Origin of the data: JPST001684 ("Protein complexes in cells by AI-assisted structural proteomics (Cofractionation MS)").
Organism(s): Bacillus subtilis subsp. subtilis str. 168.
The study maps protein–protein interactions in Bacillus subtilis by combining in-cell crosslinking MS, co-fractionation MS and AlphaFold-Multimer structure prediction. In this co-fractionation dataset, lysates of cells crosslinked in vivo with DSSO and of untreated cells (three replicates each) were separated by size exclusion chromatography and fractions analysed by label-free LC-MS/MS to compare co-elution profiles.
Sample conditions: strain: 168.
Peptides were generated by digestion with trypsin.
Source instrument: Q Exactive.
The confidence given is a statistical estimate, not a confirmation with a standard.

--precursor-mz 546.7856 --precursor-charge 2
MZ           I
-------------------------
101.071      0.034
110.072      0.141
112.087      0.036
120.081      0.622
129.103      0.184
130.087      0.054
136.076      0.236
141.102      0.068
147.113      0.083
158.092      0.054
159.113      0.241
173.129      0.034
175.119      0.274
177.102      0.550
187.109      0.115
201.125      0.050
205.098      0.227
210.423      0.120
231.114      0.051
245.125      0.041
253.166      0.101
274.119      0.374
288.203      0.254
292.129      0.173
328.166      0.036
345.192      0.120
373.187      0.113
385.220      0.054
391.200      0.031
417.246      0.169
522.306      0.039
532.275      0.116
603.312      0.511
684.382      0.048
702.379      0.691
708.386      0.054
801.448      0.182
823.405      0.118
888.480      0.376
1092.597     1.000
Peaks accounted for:
ion	m/z
y1	175.119
y2	288.203
y3	417.246
y4	532.275
y5	603.312
y6	702.379
y7	801.448
y8	888.480
b2	205.098
b3	292.129
b4	391.200
y1-NH3	158.092
b3-H2O	274.119
b4-H2O	373.187
a2	177.102
SV-CO internal	159.113
SV internal	187.109
immonium R-NH3	112.087
immonium F	120.081
Possible sequences:
* GFSVVADEIR (99%)
Modified residues: none; Calculated monoisotopic mass: 1091.5611 Da; Precursor error: -4.1 ppm; Explained intensity: 66%; Protein: Putative sensory transducer protein YfmS (yfmS, O06477); Location: 204-213; Organism: Bacillus subtilis